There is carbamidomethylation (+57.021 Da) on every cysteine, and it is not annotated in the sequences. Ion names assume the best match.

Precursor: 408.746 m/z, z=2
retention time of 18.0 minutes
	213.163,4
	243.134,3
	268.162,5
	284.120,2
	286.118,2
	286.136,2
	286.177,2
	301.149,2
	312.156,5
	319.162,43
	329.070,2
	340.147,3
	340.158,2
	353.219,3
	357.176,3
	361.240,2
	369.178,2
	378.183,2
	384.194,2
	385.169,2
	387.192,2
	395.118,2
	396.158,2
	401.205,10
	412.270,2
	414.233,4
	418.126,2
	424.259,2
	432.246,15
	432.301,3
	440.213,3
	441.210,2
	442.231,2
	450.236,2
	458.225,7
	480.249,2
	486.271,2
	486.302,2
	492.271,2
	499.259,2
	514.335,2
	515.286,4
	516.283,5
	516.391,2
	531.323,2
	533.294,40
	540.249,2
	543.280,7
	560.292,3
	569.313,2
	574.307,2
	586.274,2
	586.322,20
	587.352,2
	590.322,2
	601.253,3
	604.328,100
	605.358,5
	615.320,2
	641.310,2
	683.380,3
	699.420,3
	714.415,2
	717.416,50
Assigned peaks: b2+ 213.163, int(LAT) 286.177, y3-H2O+ 301.149, y3+ 319.162, int(TIN(deam)G) 387.192, int(ATIN(deam)) 401.205, y4-H2O+ 414.233, y4+ 432.246, y5-H2O+ 515.286, y5+ 533.294, y6-H2O+ 586.322, y6+ 604.328, y7+ 717.416
Call: VLATIN(deam)GK
ID confidence: fairly high, 95%
Also possible: none close
Mods: deamidation on N6
Calculated mass: 815.4753 Da
Share of listed intensity explained: 69%
Bonds covered: 5 of 7
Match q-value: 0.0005
Protein match: Parvulin-like PPIase (BruAb1_1919, Q57AV6)
Residues: 63-70
Order not shown by the fragments: N6-K8

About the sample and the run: Biological source: Brucella abortus. Protein cleavage by trypsin. MS/MS acquired on timsTOF Pro.